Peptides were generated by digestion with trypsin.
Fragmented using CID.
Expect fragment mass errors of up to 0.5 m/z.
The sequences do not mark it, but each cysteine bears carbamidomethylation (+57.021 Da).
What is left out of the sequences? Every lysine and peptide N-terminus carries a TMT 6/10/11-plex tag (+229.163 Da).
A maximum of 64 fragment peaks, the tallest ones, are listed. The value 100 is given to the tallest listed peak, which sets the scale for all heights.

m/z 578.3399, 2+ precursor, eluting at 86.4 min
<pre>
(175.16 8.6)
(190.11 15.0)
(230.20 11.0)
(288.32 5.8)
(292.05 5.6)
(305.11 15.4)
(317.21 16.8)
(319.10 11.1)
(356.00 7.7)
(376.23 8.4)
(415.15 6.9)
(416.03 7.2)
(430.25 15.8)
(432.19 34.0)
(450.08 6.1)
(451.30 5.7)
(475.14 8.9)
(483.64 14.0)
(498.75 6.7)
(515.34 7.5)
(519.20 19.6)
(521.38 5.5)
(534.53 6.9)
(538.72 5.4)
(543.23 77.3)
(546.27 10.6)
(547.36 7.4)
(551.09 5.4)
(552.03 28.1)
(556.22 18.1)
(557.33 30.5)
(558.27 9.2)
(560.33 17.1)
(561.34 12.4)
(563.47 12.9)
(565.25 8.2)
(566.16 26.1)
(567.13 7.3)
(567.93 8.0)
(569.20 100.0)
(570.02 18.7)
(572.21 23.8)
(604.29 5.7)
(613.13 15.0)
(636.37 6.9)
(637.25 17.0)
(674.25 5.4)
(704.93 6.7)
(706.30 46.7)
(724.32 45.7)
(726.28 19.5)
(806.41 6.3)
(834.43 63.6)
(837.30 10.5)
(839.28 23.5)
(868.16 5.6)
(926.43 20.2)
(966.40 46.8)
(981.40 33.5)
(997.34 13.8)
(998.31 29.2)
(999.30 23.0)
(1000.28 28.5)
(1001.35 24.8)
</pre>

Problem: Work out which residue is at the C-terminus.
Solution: R (arginine).

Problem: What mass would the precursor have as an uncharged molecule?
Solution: Computed: 1154.665 Da. Method: (m/z − 1.00728) × 2.

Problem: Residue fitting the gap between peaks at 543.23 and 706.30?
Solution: The difference is 163.07, which corresponds to tyrosine (Y), residue mass 163.06.

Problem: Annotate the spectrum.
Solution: 450.08 = y3 | 613.13 = y4 | 726.28 = y5 | 839.28 = y6 | 317.21 = b1 | 430.25 = b2 | 543.23 = b3 | 706.30 = b4 | 834.43 = b5 | 981.40 = b6 | 305.11 = y2-NH3 | 432.19 = y3-H2O | 515.34 = a3 | 806.41 = a5 | 569.20 = p-H2O++

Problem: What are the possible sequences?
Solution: SLLYQFR
Confidence: confident, 99%

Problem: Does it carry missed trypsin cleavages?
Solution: There are none.

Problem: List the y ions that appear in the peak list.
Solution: y3, y4, y5 and y6.

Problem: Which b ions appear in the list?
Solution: b1, b2, b3, b4, b5 and b6.

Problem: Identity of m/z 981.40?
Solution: The ion at m/z 981.40 is b6, corresponding to the first 6 residues (SLLYQF), charge 1+.